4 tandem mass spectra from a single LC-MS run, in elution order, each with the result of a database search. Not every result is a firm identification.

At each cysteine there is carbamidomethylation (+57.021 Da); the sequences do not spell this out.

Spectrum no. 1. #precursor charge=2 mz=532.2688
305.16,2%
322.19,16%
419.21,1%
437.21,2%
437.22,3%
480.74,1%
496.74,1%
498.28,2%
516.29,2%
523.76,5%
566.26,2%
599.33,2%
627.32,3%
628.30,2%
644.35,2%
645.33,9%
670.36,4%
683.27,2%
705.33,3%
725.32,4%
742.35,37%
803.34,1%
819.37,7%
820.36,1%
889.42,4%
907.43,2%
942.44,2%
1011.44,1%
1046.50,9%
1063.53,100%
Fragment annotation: none
Peptide matches: unknown

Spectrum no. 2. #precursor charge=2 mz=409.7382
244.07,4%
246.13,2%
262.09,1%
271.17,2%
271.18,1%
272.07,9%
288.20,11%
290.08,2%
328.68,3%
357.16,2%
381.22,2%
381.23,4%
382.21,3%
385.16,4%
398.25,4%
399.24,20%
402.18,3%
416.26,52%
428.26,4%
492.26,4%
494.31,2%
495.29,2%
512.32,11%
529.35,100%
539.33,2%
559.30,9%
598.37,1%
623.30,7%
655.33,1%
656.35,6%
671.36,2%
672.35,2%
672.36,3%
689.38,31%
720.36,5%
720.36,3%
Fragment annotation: none
Peptide matches: no peptide assigned

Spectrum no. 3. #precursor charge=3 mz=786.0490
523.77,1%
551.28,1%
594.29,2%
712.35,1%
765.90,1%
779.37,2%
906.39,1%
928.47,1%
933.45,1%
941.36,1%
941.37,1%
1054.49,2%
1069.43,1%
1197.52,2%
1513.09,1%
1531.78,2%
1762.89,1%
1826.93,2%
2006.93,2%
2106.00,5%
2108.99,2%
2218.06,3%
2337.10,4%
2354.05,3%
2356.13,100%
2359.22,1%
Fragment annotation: none
Peptide matches: not identified

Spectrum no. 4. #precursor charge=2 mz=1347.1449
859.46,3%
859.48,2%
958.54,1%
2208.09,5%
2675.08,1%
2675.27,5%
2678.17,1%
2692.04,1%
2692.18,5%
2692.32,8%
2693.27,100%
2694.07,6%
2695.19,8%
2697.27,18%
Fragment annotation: none
Peptide matches: no peptide assigned

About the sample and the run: Organism of origin: Chryseobacterium nematophagum. The study asks how Rhs toxin complexes (RtnA, RtnB, RtnC) of Chryseobacterium nematophagum are secreted and whether secretion depends on the type IX secretion system. Culture supernatant proteins (secretomes) from wild type and a T9SS mutant were compared by label-free proteomics, three replicates each. Experimental condition: material: culture supernatant (secreted proteins); time: overnight culture; extract: TCA precipitation. The digestion used trypsin. Instrument | timsTOF HT.